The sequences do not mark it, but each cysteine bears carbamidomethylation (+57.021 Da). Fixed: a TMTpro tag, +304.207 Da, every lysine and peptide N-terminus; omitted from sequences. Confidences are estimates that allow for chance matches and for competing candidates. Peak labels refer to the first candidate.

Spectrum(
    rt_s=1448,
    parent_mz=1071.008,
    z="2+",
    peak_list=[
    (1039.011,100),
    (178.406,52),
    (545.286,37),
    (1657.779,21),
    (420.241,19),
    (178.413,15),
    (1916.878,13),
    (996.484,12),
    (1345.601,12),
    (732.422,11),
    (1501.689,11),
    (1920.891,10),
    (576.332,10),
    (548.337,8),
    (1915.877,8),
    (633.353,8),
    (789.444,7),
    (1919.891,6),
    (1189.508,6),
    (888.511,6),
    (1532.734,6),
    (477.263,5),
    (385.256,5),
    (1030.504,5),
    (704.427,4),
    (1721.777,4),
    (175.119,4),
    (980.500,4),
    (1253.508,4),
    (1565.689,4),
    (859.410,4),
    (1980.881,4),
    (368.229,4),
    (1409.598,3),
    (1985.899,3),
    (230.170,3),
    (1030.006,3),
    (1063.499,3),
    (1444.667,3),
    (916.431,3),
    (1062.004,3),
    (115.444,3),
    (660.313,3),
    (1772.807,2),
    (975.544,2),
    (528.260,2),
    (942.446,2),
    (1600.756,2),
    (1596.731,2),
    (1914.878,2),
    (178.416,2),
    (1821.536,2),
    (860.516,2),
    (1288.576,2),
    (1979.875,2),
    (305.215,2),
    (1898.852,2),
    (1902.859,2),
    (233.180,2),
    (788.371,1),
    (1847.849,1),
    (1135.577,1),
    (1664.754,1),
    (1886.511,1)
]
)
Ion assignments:
y1 175.12
y3 385.26
y4 545.29
y5 660.31
y6 788.37
y7 859.41
y10 1253.51
y12 1409.60
y14 1565.69
y15 1664.75
y16 1721.78
b1 420.24
b2 477.26
b3 576.33
b4 633.35
b5 732.42
b6 789.44
b7 888.51
b8 975.54
b9 1135.58
b13 1596.73
y3-NH3 368.23
y4-NH3 528.26
y8-CH4SO 942.45
y10-CH4SO 1189.51
y11-CH4SO 1288.58
y12-CH4SO 1345.60
y13-CH4SO 1444.67
y14-CH4SO 1501.69
y15-CH4SO 1600.76
y16-CH4SO 1657.78
b13-CH4SO 1532.73
a3 548.34
a5 704.43
a7 860.52
p-CH4SO++ 1039.01
p-H2O++ 1062.00
cleaved tag 305.22
Potential peptides:
#1 DGVGVGVSCM[Oxidation]AQDCPLR (0.99)
Mods: oxidation on M10 | Theoretical neutral mass: 2140.0036 Da | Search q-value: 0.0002 | Protein: E3 ubiquitin-protein ligase ARIH2 (ARIH2, O95376) | Protein's organism: Homo sapiens | Order not fixed by the main ion series: P15-L16

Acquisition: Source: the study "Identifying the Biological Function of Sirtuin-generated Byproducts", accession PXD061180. Origin (species): Homo sapiens. The sample: strain: HCT116; material: cell lysate; extract: soluble fraction after 48-58 °C heat gradient; multiplexed treatments: water control, O-acetyl-ADP-ribose, ADP-ribose, nicotinamide, NAD, AMP (1 mM each). Digest: trypsin. Tandem mass spectra were obtained on Orbitrap Fusion Lumos by means of HCD fragmentation.